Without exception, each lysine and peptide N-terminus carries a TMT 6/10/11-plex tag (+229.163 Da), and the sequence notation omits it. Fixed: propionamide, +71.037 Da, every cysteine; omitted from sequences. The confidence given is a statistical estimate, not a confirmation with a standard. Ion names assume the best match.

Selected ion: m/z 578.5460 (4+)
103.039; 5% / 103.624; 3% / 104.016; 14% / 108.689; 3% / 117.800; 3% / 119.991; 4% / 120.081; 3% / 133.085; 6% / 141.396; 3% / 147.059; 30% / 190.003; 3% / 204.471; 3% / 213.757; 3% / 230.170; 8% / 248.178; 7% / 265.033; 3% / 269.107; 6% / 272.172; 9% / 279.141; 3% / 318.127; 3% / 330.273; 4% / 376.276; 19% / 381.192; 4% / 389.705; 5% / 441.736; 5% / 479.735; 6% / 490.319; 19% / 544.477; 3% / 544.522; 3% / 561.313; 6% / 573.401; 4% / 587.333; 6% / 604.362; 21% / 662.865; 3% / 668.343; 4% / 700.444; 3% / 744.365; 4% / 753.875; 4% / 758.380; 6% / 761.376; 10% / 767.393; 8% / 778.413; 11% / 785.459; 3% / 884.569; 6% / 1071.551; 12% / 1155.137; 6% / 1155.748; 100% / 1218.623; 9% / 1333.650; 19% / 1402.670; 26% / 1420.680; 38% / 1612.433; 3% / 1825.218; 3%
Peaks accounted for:
y1 376.276
y2 490.319
y3 604.362
y4 778.413
y4^2 389.705
b6^2 479.735
b7 1071.551
b8 1218.623
b9 1333.650
b10 1420.680
b11^2 767.393
y3-NH3 587.333
y4-NH3 761.376
y4-NH3^2 381.192
b10-H2O 1402.670
b11-H2O^2 758.380
immonium F 120.081
intact tag 230.170
Best match: MHESLMLFDSICNNK
How sure: 99%
Molecular formula: C94[13C]8H165N23[15N]2O29S3
Backbone bonds with an ion: 9 of 14
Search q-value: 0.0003
Species: Mus musculus

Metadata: The specimen is from Mus musculus. Sample details: material: brain myelin; mixed conditions: wild type and FA2H knockout at 6, 13 and 17 months. The protein sample was treated with trypsin for digestion. Mass spectrometer used: LTQ Orbitrap Velos. Peaks come from MaxQuant's processed lists, in which most multiply charged fragments are given as 1+.